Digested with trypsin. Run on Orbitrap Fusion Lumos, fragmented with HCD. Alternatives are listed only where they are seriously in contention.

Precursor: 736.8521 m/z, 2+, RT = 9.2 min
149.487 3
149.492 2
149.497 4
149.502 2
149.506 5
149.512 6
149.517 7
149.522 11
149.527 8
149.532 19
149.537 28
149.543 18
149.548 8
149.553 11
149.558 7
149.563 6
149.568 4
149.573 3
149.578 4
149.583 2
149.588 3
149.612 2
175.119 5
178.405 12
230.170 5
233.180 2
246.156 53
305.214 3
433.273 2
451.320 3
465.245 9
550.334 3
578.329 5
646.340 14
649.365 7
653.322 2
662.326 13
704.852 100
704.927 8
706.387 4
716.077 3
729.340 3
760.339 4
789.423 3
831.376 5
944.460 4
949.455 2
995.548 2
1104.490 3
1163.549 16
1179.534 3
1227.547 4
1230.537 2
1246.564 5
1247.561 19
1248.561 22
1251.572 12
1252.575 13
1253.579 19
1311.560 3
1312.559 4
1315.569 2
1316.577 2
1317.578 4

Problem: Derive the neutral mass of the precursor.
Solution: 1471.690 Da [(m/z − 1.00728) × 2].

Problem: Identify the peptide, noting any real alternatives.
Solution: (+304.21)-C(+57.02)IAGM(+15.99)C(+57.02)VDAR [confident, 99%]

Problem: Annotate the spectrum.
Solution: [(175.119, "y1+"), (246.156, "y2+"), (305.214, "cleaved tag"), (465.245, "b1+"), (550.334, "a2+"), (578.329, "b2+"), (649.365, "b3+"), (704.852, "precursor-CH4SO++"), (706.387, "b4+"), (760.339, "y7-CH4SO+"), (789.423, "b5-CH4SO+"), (831.376, "y8-CH4SO+"), (944.460, "y9-CH4SO+"), (949.455, "b6-CH4SO+"), (1163.549, "b8-CH4SO+"), (1227.547, "b8+")]

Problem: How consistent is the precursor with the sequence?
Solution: By calculation the m/z is 736.8526, which means an error of -0.7 ppm.

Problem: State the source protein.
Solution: E3 ubiquitin-protein ligase TRIM32 (TRIM32, Q13049), residues 577 to 586.

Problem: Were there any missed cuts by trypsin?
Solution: The peptide contains none.

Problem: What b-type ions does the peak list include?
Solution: b1, b2, b3, b4 and b8.